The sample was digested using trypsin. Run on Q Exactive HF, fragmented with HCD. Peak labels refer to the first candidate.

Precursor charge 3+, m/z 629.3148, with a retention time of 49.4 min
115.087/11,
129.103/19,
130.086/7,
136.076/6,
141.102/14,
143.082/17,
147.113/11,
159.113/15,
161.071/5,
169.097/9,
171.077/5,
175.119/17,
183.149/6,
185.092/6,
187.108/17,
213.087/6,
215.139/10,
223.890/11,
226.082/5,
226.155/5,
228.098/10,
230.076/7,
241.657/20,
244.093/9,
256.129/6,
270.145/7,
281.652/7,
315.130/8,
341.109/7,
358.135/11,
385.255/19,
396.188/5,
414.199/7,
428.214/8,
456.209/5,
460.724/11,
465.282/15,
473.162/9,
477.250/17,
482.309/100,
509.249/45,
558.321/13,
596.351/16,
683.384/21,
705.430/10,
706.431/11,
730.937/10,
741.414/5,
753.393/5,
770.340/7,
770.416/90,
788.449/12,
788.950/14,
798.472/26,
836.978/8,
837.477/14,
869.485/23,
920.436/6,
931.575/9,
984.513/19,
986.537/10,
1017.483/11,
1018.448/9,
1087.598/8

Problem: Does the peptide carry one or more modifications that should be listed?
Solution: None to report.

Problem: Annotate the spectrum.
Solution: 175.119 is y1, 385.255 is y3, 482.309 is y4, 241.657 is y4(2+), 596.351 is y5, 683.384 is y6, 770.416 is y7, 869.485 is y8, 984.513 is y9, 187.108 is b2, 465.282 is y4-NH3, 753.393 is y7-NH3, 169.097 is b2-H2O, 270.145 is b3-H2O, 414.199 is b5-H2O, 159.113 is a2, 230.076 is int. DN, 244.093 is int. QD, 358.135 is int. DNQ, 396.188 is int. SNPP, 473.162 is int. DNQD

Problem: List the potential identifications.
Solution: VSTGSIDNQDVSSNPPLR, 0.99

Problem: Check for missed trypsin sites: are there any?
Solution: No, none.